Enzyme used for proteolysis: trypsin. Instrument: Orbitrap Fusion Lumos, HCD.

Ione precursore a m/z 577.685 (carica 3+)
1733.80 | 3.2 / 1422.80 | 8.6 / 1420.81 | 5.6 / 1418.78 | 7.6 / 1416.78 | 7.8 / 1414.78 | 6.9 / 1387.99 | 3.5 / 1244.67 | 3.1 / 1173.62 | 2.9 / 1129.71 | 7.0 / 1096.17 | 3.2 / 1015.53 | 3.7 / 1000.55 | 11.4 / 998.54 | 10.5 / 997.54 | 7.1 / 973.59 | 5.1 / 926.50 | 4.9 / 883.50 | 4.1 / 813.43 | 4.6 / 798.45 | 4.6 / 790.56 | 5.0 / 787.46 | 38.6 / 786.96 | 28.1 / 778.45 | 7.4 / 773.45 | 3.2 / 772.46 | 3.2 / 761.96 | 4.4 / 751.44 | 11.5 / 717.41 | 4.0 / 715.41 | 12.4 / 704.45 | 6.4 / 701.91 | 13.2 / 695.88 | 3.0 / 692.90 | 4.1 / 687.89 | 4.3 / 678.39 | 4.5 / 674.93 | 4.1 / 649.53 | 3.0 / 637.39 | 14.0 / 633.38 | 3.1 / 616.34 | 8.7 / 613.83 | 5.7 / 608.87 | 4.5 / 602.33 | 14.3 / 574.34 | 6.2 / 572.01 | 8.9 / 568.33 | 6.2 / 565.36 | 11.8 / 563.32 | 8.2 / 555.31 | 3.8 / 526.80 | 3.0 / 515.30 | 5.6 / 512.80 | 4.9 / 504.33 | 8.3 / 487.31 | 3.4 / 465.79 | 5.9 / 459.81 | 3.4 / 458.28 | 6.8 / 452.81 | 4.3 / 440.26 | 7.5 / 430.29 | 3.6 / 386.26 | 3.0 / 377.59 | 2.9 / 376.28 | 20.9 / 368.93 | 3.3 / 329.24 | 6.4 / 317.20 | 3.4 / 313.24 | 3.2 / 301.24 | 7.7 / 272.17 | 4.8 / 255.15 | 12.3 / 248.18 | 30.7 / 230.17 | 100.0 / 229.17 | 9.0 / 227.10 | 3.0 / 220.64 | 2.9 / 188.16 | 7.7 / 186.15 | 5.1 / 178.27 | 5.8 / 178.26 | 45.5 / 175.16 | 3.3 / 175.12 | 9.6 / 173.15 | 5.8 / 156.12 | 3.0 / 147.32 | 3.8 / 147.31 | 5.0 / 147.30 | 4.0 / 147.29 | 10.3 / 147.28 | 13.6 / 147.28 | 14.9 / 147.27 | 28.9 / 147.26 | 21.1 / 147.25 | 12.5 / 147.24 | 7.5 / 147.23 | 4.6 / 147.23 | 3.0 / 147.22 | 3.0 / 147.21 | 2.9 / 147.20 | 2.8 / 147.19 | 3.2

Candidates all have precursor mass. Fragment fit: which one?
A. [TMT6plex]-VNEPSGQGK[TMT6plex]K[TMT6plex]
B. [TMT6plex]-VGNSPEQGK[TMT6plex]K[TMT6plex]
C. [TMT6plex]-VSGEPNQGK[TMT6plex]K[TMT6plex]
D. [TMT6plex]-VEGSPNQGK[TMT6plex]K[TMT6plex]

Best fit: D

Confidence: 0.99
Assignments:
- whole tag, 230.17
- a1, 301.24
- b1, 329.24
- y1, 376.28
- a2, 430.29
- b2, 458.28
- y4++, 459.81
- a3, 487.31
- b3, 515.30
- y6++, 565.36
- precursor-NH3+++, 572.01
- a4, 574.34
- b4, 602.33
- y7++, 608.87
- y8++, 637.39
- b9++, 678.39
- y9-H2O++, 692.90
- y9++, 701.91
- y3, 790.56
- b6, 813.43
- y6, 1129.71